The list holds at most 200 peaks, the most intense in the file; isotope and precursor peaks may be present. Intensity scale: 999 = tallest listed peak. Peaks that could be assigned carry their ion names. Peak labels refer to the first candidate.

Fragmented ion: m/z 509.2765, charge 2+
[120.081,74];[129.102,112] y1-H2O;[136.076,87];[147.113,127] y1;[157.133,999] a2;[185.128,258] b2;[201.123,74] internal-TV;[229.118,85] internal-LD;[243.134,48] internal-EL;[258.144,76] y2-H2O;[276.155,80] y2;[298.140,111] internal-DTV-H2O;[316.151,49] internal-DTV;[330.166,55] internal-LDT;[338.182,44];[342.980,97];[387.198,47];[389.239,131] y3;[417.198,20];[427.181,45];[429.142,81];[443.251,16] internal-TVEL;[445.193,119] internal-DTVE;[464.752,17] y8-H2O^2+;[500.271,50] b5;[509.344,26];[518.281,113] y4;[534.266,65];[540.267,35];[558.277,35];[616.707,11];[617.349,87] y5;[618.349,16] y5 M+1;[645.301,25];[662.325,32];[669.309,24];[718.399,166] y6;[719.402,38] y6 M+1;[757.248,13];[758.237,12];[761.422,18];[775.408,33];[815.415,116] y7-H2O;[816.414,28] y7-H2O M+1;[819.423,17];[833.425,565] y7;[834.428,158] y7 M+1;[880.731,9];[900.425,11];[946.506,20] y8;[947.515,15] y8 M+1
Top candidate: ALDTVELEK
Probability correct: 99%
Molecular formula: C44H76N10O17 | Mass error: -0.5 ppm | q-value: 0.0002 | Protein: DNA topoisomerase 3-alpha (TOP3A, Q13472) | Protein positions: 326-334 | Precursor neutral mass: 1016.538 Da | Peptide ends: one end was not made by the enzyme | Order taken from the database: none

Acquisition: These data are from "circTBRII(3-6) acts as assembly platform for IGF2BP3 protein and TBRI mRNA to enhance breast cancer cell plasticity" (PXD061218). The sample is from Homo sapiens. Digestion enzyme: trypsin. Peptides were fragmented with HCD and the spectra were recorded on Orbitrap Exploris 480.